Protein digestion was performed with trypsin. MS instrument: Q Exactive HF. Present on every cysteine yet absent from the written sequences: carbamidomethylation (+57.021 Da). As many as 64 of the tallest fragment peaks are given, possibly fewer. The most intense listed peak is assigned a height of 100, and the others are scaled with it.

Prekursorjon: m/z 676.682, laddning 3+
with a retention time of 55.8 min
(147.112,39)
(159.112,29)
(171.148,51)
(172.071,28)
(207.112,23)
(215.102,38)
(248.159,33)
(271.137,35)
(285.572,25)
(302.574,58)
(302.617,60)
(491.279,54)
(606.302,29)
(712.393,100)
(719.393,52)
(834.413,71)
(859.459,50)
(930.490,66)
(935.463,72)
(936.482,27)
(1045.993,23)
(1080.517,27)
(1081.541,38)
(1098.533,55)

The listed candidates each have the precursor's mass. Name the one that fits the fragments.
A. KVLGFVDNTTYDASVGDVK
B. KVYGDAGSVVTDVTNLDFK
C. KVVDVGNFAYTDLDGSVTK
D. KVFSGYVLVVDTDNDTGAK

Option C: KVVDVGNFAYTDLDGSVTK.

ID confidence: 99%
Fragment ions:
| m/z | ion |
|---|---|
| 147.11 | y1 |
| 172.07 | int. GN |
| 215.10 | int. VD |
| 248.16 | y2 |
| 271.14 | int. VGN |
| 491.28 | y5 |
| 606.30 | y6 |
| 712.39 | b7 |
| 719.39 | y7 |
| 834.41 | y8 |
| 859.46 | b8 |
| 930.49 | b9 |
| 935.46 | y9 |
| 1080.52 | y10-H2O |
| 1098.53 | y10 |